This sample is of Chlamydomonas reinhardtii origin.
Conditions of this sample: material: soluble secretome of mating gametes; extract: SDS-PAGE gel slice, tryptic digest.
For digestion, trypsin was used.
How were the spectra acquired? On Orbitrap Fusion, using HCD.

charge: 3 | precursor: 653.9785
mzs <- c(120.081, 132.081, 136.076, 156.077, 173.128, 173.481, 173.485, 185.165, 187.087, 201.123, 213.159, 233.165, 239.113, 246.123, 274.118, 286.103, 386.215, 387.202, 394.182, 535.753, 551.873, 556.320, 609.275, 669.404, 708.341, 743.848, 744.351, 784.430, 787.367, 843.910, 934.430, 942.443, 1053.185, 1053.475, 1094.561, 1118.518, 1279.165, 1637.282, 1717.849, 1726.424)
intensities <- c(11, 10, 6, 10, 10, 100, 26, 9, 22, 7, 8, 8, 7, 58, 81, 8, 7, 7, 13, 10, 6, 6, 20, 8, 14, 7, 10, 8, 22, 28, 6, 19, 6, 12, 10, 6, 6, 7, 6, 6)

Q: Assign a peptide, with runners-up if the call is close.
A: SWLSSESLQSFVSQHTH (prob. 99%)

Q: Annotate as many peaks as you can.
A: y1+ at 156.077, y3+ at 394.182, y5+ at 609.275, y6+ at 708.341, y8+ at 942.443, y9++ at 535.753, y13++ at 743.848, y14++ at 787.367, y15++ at 843.910, b2+ at 274.118, b3+ at 387.202, y2-H2O+ at 239.113, y9-NH3+ at 1053.475, a2+ at 246.123, int(LS-CO) at 173.128, int(LS) at 201.123, immonium F at 120.081, y13++ 13C at 744.351

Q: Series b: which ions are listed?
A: b2 and b3.